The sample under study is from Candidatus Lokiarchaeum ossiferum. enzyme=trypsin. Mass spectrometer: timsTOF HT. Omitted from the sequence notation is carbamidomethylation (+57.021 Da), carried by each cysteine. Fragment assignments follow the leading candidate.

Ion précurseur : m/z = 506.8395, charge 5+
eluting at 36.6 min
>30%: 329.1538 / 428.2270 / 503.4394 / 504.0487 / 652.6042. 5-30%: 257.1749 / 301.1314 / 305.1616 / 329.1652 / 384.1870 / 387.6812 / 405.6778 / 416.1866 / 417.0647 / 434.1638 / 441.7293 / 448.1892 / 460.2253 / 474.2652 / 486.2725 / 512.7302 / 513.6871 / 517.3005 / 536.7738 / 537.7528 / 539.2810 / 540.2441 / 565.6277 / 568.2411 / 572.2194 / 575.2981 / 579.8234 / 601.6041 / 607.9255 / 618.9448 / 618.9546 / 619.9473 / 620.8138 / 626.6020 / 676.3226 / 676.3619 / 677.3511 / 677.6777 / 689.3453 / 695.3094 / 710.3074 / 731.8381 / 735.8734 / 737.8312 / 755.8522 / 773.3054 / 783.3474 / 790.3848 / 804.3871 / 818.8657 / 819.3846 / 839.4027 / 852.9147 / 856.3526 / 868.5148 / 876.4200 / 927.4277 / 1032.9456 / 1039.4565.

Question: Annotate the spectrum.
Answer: 539.2810 y4, 790.3848 y6, 927.4277 y7, 620.8138 y10²⁺, 689.3453 y11²⁺, 804.3871 y13²⁺, 329.1538 b3, 428.2270 b4, 575.2981 b5, 710.3074 b12²⁺, 618.9546 b16³⁺, 839.4027 y14-NH3²⁺, 503.4394 precursor-NH3⁵⁺, 448.1892 internal TCSV

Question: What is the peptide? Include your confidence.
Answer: RGDVFTCSVMHEALHNHYTQK, 0.99

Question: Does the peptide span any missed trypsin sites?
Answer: 1 skipped, after R1.